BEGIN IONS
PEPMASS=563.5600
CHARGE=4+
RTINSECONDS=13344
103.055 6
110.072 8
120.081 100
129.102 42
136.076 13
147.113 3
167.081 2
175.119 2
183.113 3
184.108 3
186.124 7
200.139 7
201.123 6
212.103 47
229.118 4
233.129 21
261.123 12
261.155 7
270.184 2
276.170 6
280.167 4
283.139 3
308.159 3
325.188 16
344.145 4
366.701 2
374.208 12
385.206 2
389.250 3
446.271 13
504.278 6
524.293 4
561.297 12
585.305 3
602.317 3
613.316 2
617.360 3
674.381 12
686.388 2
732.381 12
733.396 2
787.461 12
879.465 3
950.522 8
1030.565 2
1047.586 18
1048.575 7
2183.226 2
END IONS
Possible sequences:
- FKLDLDFPNLPYLLDGKNK isolated at M+1 90%
Share of listed intensity explained: 88%
Species: Homo sapiens
Neutral mass: 2250.211 Da (M+1 peak)
Order taken from the database: F1-K2, P8-L10, G16-K17
Ion assignments: immonium F = 120.08, y_1-H2O = 129.10, immonium Y = 136.08, y_1 = 147.11, int PN-CO = 184.11, b_3-H2O²⁺ = 186.12, int LD-CO = 201.12, int PN = 212.10, int LD = 229.12, int PY-CO = 233.13, int PY = 261.12, y_2 = 261.16, b_2 = 276.17, int PNL = 325.19, int DLD = 344.15, b_6²⁺ = 366.70, int LPY = 374.21, b_3 = 389.25, y_4 = 446.27, b_4 = 504.28, y_9²⁺ = 524.29, y_5 = 561.30, int PNLPY = 585.31, b_10²⁺ = 602.32, b_5 = 617.36, y_6 = 674.38, y_12²⁺ = 686.39, b_6 = 732.38, y_7 = 787.46, b_7 = 879.47, y_8 = 950.52, y_9-NH3 = 1030.57, y_9 = 1047.59

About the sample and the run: The sample originates from Homo sapiens. Recorded for this sample: material: peripheral blood mononuclear cells; treatment: untreated control; extract: cytoplasmic proteins; method: LC-MS/MS, Q Exactive. Protein digestion was performed with trypsin. Frag. method: HCD.